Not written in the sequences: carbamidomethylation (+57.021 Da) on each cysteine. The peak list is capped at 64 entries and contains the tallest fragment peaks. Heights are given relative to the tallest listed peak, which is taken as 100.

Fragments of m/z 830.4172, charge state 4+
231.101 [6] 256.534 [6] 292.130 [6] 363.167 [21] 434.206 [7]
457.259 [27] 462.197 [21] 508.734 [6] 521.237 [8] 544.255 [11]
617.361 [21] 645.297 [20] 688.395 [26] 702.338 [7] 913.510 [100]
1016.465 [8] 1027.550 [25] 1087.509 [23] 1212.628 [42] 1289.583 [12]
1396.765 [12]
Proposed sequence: FGGAEPVTAEGAMALASAYQAIGQNPQATDLIR (prob. 90%)
Mods: none | Precursor error: +1.4 ppm | Share of listed intensity explained: 85% | Bond coverage: 10 of 32 | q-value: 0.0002 | Organism: Caulobacter vibrioides | Measured neutral mass: 3317.640 Da | Specificity: one end was not made by the enzyme | Residues the ladder does not order: F1-E5, P6-G11, M13-A14, L15-Q20, A21-I22, G23-Q24, P26-Q27, T29-R33
Annotation:
617.36	y(5)+
688.40	y(6)+ +A
913.51	y(8)+ +PQ
457.26	y(8)++
1027.55	y(9)+ +N
1212.63	y(11)+ +GQ
1396.77	y(13)+ +AI
462.20	b(5)+
1016.47	b(11)+
1087.51	b(12)+ +A
1289.58	b(14)+ +MA
434.21	a(5)+
292.13	internal YQ
363.17	internal AYQ

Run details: This one is from Caulobacter vibrioides. Sample conditions: strain: NA1000 derivative; material: cells; extract: anti-FLAG co-immunoprecipitation after formaldehyde crosslinking. Digestion was done with trypsin. Mass spectrometer: Q Exactive Plus. Fragmentation method: HCD.